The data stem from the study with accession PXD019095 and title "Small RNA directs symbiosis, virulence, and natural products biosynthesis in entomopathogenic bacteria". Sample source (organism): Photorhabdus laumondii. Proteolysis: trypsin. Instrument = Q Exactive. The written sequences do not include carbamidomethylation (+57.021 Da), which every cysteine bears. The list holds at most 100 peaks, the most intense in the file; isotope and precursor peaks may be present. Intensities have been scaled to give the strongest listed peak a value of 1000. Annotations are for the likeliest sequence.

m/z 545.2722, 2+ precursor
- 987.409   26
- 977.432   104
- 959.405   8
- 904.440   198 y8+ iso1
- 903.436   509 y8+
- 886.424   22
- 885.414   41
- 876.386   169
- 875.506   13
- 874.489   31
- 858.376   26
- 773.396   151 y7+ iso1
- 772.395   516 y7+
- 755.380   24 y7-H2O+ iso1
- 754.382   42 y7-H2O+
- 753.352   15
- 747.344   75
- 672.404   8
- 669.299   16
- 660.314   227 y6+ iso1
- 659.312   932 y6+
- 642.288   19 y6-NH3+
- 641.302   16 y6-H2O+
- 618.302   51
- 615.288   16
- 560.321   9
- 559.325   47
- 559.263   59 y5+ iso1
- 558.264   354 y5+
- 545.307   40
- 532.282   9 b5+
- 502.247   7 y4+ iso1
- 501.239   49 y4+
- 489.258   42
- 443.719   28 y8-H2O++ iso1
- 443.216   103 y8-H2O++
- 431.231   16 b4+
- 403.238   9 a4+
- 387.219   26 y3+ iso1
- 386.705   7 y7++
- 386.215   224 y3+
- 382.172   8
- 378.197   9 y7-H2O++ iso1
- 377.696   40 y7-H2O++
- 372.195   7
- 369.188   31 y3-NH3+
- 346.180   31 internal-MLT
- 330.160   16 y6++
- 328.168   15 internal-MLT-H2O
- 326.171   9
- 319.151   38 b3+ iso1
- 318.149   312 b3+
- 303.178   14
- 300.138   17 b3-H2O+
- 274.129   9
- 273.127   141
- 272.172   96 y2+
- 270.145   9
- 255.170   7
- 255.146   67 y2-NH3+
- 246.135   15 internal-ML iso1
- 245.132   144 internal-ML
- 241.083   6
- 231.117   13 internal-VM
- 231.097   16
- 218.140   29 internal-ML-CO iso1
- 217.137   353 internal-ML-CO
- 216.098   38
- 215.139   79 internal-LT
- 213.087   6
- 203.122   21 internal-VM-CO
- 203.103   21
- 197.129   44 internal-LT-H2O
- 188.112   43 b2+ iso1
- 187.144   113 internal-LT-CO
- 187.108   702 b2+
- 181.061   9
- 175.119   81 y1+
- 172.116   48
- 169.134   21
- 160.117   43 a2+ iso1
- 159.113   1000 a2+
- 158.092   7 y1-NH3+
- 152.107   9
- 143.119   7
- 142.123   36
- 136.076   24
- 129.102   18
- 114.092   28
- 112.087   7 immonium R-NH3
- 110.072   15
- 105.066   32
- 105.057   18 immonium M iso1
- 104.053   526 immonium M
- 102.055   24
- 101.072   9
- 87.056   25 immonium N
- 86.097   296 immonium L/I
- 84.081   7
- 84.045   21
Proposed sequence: SVMLTGDNPR (0.99)
Modifications: none | Molecular formula: C44H76N14O16S | Theoretical neutral mass: 1088.5284 Da | Mass error: +1.3 ppm | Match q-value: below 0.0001 | Organism: Photorhabdus laumondii | Measured neutral mass: 1088.530 Da | Residues whose order the peaks leave open: S1-V2